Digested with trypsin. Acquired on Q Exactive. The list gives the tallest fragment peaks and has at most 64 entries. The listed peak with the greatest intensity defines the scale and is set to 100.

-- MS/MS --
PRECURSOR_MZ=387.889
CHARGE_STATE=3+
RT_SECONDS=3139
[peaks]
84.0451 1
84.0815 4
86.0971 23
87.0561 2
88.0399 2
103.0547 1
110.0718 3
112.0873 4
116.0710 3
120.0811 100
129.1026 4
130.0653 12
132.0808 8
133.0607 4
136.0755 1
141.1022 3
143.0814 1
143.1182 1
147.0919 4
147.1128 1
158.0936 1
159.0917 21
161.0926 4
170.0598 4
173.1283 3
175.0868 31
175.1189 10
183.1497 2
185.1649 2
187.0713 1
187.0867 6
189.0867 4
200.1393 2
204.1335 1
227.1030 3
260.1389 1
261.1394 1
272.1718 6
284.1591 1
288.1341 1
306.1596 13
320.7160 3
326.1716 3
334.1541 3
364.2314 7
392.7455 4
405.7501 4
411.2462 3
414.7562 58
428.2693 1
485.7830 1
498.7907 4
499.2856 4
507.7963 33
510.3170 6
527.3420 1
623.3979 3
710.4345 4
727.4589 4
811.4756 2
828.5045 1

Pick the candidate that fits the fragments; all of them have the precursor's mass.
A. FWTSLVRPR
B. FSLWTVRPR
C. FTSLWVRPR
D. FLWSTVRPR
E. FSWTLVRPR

Best fit: A
The number of matched b and y ions is 11 for A, 5 for B, 5 for C, 5 for D and 6 for E.

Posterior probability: 99%
Ion assignments:
175.1189 y1+
272.1718 y2+
428.2693 y3+
527.3420 y4+
320.7160 y5++
727.4589 y6+
364.2314 y6++
828.5045 y7+
414.7562 y7++
507.7963 y8++
334.1541 b2+
158.0936 y1-NH3+
411.2462 y3-NH3+
510.3170 y4-NH3+
623.3979 y5-NH3+
710.4345 y6-NH3+
811.4756 y7-NH3+
405.7501 y7-H2O++
498.7907 y8-H2O++
499.2856 y8-NH3++
306.1596 a2+
161.0926 TS-CO internal
189.0867 TS internal
260.1389 WT-CO internal
288.1341 WT internal
86.0971 imm L/I
112.0873 imm R-NH3
120.0811 imm F
159.0917 imm W